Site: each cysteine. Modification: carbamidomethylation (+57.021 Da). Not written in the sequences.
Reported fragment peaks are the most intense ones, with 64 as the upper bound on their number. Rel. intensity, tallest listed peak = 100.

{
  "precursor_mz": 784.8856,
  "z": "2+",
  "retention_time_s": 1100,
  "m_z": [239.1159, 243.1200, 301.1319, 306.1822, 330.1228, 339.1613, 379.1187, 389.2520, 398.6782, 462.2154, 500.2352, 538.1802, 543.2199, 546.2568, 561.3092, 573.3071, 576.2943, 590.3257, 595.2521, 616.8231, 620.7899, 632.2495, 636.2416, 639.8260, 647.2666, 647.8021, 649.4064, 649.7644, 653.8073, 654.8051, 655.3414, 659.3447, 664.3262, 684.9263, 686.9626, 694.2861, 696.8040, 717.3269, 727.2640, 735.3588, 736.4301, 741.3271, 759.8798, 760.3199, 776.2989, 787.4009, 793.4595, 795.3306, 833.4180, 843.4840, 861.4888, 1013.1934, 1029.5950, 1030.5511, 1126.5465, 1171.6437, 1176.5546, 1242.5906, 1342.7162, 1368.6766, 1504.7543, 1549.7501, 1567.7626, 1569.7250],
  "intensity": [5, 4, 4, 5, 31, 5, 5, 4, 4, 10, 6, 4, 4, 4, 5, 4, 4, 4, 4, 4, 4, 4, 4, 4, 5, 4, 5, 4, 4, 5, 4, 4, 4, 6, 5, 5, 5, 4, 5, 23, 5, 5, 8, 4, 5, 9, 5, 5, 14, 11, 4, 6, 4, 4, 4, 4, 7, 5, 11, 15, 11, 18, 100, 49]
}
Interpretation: AEELGM[+15.9949]EGSFLITR
Certainty: more likely than not, 70%
Other candidates: AEELGM[+15.9949]EGSFIITR (less likely, 20%)
Leucine and isoleucine cannot be told apart here.
Matched peaks, assuming the first: 389.25 y3 | 649.41 y5 | 736.43 y6 | 793.46 y7 | 1126.55 y10 | 1368.68 y12 | 500.24 b5 | 647.27 b6 | 776.30 b7

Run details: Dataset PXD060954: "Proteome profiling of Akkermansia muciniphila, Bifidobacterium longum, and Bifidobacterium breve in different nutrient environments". Sample: Akkermansia muciniphila ATCC BAA-835. Experimental condition: strain: ATCC BAA-835; treatment: monoculture; medium: BHI base medium; material: cell pellet; time: 24 h. Protein cleavage by trypsin. Measured on timsTOF Pro.